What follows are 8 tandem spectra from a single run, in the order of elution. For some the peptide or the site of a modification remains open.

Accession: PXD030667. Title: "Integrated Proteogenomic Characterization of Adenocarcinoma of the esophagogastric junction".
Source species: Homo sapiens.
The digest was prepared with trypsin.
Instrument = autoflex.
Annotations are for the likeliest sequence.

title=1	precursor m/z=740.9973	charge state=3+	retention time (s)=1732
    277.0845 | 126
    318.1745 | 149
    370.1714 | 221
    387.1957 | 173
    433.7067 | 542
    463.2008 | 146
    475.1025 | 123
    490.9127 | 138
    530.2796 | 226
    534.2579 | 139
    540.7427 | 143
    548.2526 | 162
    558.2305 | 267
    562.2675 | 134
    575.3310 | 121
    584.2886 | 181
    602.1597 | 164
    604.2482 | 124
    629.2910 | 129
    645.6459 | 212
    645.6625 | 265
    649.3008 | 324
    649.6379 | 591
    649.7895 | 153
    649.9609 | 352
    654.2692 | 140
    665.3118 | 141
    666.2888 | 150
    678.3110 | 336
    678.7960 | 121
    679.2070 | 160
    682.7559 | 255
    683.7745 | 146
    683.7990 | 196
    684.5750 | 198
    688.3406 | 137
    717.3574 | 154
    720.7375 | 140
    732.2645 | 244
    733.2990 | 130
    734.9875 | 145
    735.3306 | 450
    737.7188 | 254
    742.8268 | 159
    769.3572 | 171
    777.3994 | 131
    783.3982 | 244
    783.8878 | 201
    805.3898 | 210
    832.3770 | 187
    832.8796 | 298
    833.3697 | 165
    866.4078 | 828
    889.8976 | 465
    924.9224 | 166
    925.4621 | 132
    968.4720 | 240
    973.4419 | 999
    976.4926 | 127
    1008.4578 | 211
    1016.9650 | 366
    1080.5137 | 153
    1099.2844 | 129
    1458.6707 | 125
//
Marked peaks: 370.17 [internal-SPAN] | 433.71 [y8(2+)] | 558.23 [b6] | 649.30 [y18(3+)] | 649.64 [y18(3+) iso1] | 678.31 [y19(3+)] | 683.80 [y12(2+)] | 734.99 [p-18(3+)] | 735.33 [p-17(3+)] | 769.36 [y7] | 783.40 [y15-98(2+)] | 832.38 [y15(2+)] | 832.88 [y15(2+) iso1] | 866.41 [y8] | 924.92 [y17(2+)] | 973.44 [y18(2+)] | 1008.46 [y19-17(2+)] | 1016.97 [y19(2+)]
Top hit: GMSPANPSLHS[Phospho]PVPDASHSPR
Posterior probability: 0.90
Not ruled out: n/a
Modified residues: phosphorylation on S11; Molecular formula: C90H142N29O33PS; Calculated monoisotopic mass: 2219.9783 Da; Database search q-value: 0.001; Specificity: one end was not made by the enzyme; Residues whose order the peaks leave open: G1-M2, A5-N6, P7-L9, H10-V13, D15-R21

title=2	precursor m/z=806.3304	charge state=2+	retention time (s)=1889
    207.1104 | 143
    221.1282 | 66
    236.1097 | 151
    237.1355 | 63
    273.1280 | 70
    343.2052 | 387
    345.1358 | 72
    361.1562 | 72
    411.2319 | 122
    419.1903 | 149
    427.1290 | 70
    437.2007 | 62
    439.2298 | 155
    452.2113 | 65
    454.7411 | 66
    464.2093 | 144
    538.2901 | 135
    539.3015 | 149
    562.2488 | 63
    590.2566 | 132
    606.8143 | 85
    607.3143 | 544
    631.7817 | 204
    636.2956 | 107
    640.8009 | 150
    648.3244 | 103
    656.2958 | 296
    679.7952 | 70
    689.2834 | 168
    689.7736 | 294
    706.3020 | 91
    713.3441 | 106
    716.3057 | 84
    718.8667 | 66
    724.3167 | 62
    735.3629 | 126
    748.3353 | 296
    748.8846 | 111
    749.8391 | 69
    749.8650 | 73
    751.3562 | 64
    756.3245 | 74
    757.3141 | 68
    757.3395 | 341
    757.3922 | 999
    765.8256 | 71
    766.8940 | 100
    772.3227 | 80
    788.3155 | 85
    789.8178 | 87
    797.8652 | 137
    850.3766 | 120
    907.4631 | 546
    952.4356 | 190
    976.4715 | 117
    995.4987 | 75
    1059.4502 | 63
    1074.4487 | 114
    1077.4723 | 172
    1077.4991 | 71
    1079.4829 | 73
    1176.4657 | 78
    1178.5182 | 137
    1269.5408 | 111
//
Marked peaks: 207.11 [a2] | 419.19 [b4-18] | 437.20 [b4] | 464.21 [y4] | 648.32 [y6] | 689.28 [y13(2+)] | 735.36 [y7] | 757.34 [p-98(2+)] | 850.38 [y8] | 1077.47 [y11-98] | 1178.52 [y12-98]
Top hit: SFTTGS[Phospho]TDSLASDSR
Posterior probability: 0.70
Not ruled out: SFTTGST[Phospho]DSLASDSR, probability 0.15

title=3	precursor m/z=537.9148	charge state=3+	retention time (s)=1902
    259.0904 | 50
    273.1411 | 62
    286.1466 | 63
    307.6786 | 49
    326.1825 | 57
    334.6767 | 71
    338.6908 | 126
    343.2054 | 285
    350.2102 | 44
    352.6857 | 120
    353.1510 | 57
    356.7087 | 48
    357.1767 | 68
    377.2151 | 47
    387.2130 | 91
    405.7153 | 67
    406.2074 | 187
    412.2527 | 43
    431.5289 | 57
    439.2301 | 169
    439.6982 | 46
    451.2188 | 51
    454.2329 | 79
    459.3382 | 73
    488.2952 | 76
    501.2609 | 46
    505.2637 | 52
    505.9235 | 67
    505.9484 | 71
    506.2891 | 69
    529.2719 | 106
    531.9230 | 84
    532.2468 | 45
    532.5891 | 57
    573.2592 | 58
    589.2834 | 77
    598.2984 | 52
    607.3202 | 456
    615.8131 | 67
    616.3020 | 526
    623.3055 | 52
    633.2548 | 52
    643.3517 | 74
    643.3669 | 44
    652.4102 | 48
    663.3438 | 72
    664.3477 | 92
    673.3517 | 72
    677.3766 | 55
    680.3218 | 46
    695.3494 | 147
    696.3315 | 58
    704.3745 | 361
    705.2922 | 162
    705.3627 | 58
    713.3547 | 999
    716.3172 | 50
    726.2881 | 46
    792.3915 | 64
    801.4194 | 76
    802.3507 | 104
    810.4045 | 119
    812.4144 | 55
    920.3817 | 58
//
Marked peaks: 326.18 [y3-17] | 343.21 [y3] | 352.69 [b7-98(2+)] | 353.15 [b6(2+)] | 357.18 [y7(2+)] | 439.23 [b4] | 454.23 [y9(2+)] | 505.26 [p-98(3+)] | 529.27 [y5] | 531.92 [p-18(3+)] | 532.25 [p-17(3+)] | 598.30 [y6-18] | 607.32 [b6-98] | 616.30 [y6] | 663.34 [y13-98(2+)] | 695.35 [y7-18] | 696.33 [y7-17] | 704.37 [b7-98] | 705.29 [b6] | 713.35 [y7] | 792.39 [y8-18] | 801.42 [b8-98] | 802.35 [b7] | 810.40 [y8]
Top hit: STLHVS[Phospho]PPPSADPAR
Posterior probability: 0.85
Not ruled out: S[Phospho]TLHVSPPPSADPAR, probability 0.10
Modified residues: phosphorylation on S6; Molecular formula: C66H107N20O25P; Calculated monoisotopic mass: 1610.7454 Da; Specificity: one end was not made by the enzyme; Residues whose order the peaks leave open: S1-H4, V5-S6, A11-D12, P13-R15

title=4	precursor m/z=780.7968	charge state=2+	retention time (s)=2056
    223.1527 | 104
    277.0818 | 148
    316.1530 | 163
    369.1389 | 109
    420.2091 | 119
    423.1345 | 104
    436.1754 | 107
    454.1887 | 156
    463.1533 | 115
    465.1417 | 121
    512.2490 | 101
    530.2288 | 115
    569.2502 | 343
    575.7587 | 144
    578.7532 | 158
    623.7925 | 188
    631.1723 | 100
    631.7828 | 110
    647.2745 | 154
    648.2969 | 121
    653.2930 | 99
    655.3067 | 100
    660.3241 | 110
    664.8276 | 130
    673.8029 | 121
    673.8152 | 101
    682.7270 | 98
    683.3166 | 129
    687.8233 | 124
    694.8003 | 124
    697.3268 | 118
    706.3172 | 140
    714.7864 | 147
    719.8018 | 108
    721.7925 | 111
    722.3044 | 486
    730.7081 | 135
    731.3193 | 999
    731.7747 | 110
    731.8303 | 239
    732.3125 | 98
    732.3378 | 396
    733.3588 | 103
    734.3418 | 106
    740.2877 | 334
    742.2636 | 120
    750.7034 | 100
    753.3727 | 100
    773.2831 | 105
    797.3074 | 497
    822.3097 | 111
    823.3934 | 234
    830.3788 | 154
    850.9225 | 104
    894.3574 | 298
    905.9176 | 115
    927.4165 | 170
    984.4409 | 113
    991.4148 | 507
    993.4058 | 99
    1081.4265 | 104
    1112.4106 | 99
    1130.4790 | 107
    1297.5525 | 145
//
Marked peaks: 277.08 [y2-18] | 316.15 [b3] | 463.15 [y4-17] | 512.25 [internal-PPGPY] | 569.25 [b6-98] | 740.29 [y6] | 797.31 [y7] | 894.36 [y8] | 927.42 [y9-64] | 991.41 [y9] | 1081.43 [b10] | 1297.55 [b13-98]
Top hit: DLSSS[Phospho]PPGPYGQEM[Oxidation]
Posterior probability: 0.65
Not ruled out: DLSS[Phospho]SPPGPYGQEM[Oxidation], probability 0.20; DLS[Phospho]SSPPGPYGQEM[Oxidation], probability 0.15

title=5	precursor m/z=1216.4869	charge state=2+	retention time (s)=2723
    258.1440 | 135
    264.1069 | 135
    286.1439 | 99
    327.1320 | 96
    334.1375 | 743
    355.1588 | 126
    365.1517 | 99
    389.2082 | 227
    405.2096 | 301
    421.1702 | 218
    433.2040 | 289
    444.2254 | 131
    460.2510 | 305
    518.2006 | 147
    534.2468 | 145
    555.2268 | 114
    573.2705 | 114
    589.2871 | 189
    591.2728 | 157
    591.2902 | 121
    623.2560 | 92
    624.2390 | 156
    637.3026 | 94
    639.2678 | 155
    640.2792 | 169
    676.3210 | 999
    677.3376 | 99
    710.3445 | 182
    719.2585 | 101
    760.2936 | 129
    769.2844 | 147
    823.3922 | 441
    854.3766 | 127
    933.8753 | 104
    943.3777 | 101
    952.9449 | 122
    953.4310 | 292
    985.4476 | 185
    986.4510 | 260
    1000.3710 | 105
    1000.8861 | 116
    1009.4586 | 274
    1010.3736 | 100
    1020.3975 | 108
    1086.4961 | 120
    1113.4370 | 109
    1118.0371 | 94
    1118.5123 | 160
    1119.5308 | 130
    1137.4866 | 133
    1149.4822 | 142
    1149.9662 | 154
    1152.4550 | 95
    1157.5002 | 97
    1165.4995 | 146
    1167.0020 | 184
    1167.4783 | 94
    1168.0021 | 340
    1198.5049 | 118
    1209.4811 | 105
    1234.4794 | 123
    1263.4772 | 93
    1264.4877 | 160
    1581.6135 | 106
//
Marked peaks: 258.14 [y2-17] | 334.14 [b3] | 389.21 [y3] | 405.21 [a4] | 421.17 [internal-TGFD] | 433.20 [b4] | 460.25 [y4] | 534.25 [b5] | 573.27 [b6-18] | 589.29 [y5] | 591.27 [b6] | 640.28 [y12-98(2+)] | 676.32 [y6] | 823.39 [y7] | 1000.37 [y18(2+)] | 1009.46 [y9] | 1152.46 [b11-17] | 1165.50 [y11-98] | 1167.48 [p-98(2+)] | 1263.48 [y11]
Top hit: FDAVTGFDSDNS[Phospho]SGEFSEANQK
Posterior probability: 0.50
Not ruled out: FDAVTGFDSDNSS[Phospho]GEFSEANQK, probability 0.45

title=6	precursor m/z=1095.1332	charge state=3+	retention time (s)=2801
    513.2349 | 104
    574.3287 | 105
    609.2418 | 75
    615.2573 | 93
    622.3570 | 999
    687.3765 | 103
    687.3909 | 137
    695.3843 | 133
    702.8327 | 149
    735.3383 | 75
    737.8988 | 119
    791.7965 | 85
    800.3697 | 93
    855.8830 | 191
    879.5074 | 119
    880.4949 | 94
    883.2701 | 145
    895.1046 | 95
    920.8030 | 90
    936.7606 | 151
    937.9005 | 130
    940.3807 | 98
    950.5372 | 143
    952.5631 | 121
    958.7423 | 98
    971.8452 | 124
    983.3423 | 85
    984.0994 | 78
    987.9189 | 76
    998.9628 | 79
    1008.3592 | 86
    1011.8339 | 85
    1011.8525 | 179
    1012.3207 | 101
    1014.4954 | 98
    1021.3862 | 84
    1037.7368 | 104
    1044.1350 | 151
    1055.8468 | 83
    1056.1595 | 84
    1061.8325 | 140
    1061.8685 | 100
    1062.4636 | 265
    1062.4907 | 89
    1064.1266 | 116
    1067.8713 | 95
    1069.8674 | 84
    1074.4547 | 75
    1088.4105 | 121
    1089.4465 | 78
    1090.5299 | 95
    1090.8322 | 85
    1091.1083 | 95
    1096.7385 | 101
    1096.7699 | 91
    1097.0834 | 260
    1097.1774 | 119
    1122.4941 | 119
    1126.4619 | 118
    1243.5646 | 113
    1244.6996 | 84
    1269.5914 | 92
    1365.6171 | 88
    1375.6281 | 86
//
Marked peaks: 622.36 [y13(2+)] | 695.38 [y7] | 879.51 [y9] | 950.54 [y10] | 971.85 [b18-98(2+)] | 1011.83 [b18-18(2+)] | 1012.32 [b9] | 1062.46 [p-98(3+)] | 1089.45 [p-17(3+)] | 1365.62 [y26-18(2+)]
Top hit: AEPAS[Phospho]PDS[Phospho]PKGSS[Phospho]ETETEPPVALAPGPAPTR
Posterior probability: 0.10
Not ruled out: AEPAS[Phospho]PDS[Phospho]PKGS[Phospho]SETETEPPVALAPGPAPTR, probability 0.10; AEPAS[Phospho]PDS[Phospho]PKGSSET[Phospho]ETEPPVALAPGPAPTR, probability 0.05; AEPAS[Phospho]PDS[Phospho]PKGSSETET[Phospho]EPPVALAPGPAPTR, probability 0.05; anything else, probability 0.70

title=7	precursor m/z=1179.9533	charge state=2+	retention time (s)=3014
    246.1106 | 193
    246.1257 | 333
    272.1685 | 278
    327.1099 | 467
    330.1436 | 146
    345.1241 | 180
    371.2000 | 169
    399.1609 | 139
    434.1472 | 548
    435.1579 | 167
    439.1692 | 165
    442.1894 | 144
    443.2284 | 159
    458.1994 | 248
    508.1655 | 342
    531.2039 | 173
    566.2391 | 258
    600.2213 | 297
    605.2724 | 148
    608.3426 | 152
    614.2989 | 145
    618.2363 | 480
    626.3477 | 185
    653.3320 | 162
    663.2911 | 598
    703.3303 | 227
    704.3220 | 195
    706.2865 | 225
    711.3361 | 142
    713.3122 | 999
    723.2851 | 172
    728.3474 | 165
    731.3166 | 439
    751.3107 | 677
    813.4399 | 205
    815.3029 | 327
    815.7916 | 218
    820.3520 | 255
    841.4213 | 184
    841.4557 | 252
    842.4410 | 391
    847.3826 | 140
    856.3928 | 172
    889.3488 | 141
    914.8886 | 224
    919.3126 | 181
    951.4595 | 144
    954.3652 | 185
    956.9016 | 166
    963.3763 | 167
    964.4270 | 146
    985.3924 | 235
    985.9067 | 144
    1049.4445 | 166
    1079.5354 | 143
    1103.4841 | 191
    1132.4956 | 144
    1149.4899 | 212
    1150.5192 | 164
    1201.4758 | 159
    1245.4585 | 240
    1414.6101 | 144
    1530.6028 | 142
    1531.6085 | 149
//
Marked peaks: 246.13 [a2] | 272.17 [y2] | 327.11 [internal-C[Carbamidomethyl]PS-18] | 345.12 [internal-C[Carbamidomethyl]PS] | 434.15 [b3] | 439.17 [y3] | 531.20 [b4] | 600.22 [b5-18] | 618.24 [b5] | 653.33 [y6-98] | 713.31 [b6-18] | 731.32 [b6] | 751.31 [y6] | 954.37 [y16-18(2+)] | 963.38 [y16(2+)] | 1103.48 [y10-98] | 1530.60 [y13-98] | 1531.61 [y13-98 iso1]
Top hit: C[Carbamidomethyl]IC[Carbamidomethyl]PSLPYS[Phospho]PVSS[Phospho]PQSS[Phospho]PR
Posterior probability: 0.75
Not ruled out: C[Carbamidomethyl]IC[Carbamidomethyl]PSLPYS[Phospho]PVS[Phospho]SPQSS[Phospho]PR, probability 0.10; anything else, probability 0.15

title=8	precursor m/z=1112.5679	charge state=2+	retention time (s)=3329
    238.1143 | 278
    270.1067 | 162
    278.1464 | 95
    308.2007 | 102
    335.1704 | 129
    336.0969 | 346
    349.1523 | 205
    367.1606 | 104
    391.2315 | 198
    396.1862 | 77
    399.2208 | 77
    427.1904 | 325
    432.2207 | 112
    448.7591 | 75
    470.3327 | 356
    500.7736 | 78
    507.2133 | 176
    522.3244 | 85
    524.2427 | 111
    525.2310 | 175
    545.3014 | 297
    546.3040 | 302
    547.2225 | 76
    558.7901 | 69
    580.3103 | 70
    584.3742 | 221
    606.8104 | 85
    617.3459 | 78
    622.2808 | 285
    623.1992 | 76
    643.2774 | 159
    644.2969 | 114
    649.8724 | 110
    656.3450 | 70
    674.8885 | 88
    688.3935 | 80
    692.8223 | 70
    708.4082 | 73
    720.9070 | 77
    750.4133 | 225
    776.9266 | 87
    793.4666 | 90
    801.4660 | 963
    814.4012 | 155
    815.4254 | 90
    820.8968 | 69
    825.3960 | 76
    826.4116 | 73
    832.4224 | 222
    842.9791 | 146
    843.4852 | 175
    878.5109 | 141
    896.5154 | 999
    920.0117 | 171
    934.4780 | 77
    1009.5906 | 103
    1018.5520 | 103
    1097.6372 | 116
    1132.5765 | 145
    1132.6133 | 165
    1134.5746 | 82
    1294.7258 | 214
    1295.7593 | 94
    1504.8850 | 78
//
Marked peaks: 270.11 [b3-18] | 336.10 [internal-PGT[Phospho]] | 367.16 [b4-18] | 399.22 [internal-LPTS] | 427.19 [internal-PSQN] | 470.33 [y4] | 524.24 [internal-PSQNP] | 525.23 [b6-98] | 584.37 [y5] | 622.28 [b7-98] | 623.20 [b6] | 643.28 [internal-PGT[Phospho]PPL] | 801.47 [y15(2+)] | 832.42 [b9-98] | 842.98 [y16-98(2+)] | 843.49 [y16-98(2+) iso1] | 878.51 [y8-18] | 896.52 [y8] | 920.01 [y18-98(2+)] | 1009.59 [y9] | 1294.73 [y12] | 1504.89 [y14]
Top hit: ASEPGT[Phospho]PPLPTSLPSQNPILK
Posterior probability: 0.85
Not ruled out: anything else, probability 0.15
Modified residues: phosphorylation on T6; Molecular formula: C96H159N24O34P; Calculated monoisotopic mass: 2223.1188 Da; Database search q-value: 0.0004; Specificity: one end was not made by the enzyme; Residues whose order the peaks leave open: A1-T6, P8-L9, P10-S12, P14-Q16, P18-K21